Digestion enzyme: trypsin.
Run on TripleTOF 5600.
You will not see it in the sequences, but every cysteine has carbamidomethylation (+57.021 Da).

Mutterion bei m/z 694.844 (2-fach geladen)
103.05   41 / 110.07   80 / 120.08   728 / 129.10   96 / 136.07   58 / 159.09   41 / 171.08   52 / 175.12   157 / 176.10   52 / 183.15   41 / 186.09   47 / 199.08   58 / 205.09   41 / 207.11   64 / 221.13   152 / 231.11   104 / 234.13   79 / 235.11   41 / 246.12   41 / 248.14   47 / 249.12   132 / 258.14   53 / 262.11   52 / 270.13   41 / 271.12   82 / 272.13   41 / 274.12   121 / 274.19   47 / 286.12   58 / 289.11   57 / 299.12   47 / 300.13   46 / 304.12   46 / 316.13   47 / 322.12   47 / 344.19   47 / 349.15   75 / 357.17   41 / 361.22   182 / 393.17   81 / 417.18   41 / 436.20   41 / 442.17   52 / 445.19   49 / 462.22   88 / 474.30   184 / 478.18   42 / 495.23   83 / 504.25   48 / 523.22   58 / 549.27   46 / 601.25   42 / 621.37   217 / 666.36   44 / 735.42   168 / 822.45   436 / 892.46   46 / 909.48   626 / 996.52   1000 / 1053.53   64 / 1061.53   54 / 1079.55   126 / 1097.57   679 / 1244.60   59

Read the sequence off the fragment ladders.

Precursor m/z 694.844 at 2+ works out to 1387.673 Da neutral mass.

y ladder, read from the C-terminal end, beginning with water plus a proton (19.018):
y1 175.12: +156.10 = R
y2 274.19: +99.07 = V
y3 361.22: +87.03 = S
y4 474.30: +113.08 = L/I
y5 621.37: +147.07 = F
y6 735.42: +114.05 = N
y7 822.45: +87.03 = S
y8 909.48: +87.03 = S
y9 996.52: +87.04 = S
y10 1097.57: +101.05 = T
The last y ion falls 291.11 short of MH+, which corresponds to a gap that could be Q + Y

Together the steps give [gap 291.11]TSSSNFLSVR, with each open stretch written as its mass. L stands for leucine or isoleucine, which have the same mass.

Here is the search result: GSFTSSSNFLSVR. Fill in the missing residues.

The gap of 291.11 is GSF, calculated 291.122.
The whole peptide comes to 1387.673 Da, against 1387.673 measured.

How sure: secure, 99%
Labelled peaks: 120.08 immonium F | 175.12 y(1) | 207.11 int SF-CO | 221.13 int FT-CO | 235.11 int SF | 249.12 int FT | 274.12 b(3)-H2O | 274.19 y(2) | 289.11 int SSN | 344.19 y(3)-NH3 | 361.22 y(3) | 393.17 b(4) | 474.30 y(4) | 621.37 y(5) | 735.42 y(6) | 822.45 y(7) | 892.46 y(8)-NH3 | 909.48 y(8) | 996.52 y(9) | 1079.55 y(10)-H2O | 1097.57 y(10)